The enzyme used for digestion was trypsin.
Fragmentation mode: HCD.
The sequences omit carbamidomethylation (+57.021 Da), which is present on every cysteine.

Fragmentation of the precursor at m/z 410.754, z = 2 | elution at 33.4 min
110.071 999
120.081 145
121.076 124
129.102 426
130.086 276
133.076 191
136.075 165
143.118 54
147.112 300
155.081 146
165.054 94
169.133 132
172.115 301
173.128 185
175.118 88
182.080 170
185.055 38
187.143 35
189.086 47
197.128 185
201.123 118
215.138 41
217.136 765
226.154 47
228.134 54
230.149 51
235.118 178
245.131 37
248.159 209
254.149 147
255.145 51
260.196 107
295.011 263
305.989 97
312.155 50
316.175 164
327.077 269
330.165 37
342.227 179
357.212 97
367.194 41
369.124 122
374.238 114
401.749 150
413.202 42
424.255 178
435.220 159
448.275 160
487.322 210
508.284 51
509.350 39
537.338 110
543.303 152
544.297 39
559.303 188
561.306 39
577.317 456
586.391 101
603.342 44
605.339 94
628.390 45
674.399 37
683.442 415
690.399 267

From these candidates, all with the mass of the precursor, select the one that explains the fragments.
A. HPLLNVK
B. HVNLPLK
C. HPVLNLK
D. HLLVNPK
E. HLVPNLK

C
Count of matched b and y ions: 6 for A, 6 for B, 9 for C, 4 for D and 7 for E.

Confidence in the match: 0.99
Ions assigned: 110.071 -> H immonium, 129.102 -> y1-H2O+, 130.086 -> y1-NH3+, 147.112 -> y1+, 235.118 -> b2+, 260.196 -> y2+, 316.175 -> b3-H2O+, 342.227 -> y6++, 357.212 -> y3-NH3+, 374.238 -> y3+, 401.749 -> precursor-H2O++, 424.255 -> internal PVLN, 487.322 -> y4+, 537.338 -> internal PVLNL, 543.303 -> b5-H2O+, 586.391 -> y5+, 674.399 -> b6+, 683.442 -> y6+